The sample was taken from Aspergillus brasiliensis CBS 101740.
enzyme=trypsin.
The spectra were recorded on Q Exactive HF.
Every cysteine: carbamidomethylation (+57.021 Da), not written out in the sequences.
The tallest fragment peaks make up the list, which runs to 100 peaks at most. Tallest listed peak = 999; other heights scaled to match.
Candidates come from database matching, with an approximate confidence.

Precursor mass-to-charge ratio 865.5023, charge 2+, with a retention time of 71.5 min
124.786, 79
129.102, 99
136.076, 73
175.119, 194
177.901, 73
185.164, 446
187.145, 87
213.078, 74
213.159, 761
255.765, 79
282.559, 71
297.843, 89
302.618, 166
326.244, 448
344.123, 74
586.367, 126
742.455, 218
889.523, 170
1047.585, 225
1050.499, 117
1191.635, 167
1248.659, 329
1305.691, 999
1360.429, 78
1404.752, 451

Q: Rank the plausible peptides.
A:
* LVIVGGGSGTFGVVQAIR	very high

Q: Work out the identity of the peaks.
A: 175.119 y1; 185.164 a2; 213.159 b2; 326.244 b3; 586.367 y5; 742.455 y7; 889.523 y8; 1047.585 y10; 1191.635 y12; 1248.659 y13; 1305.691 y14; 1404.752 y15

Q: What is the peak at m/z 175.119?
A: m/z 175.119 is due to y1, that is, the last residue (R), charge 1+.

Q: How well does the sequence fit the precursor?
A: Theoretical m/z = 865.5016, thus error = +0.8 ppm.

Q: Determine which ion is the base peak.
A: That peak, m/z 1305.691, is y14: the last 14 residues (GGGSGTFGVVQAIR), charge 1+.

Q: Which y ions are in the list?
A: y1, y5, y7, y8, y10, y12, y13, y14 and y15.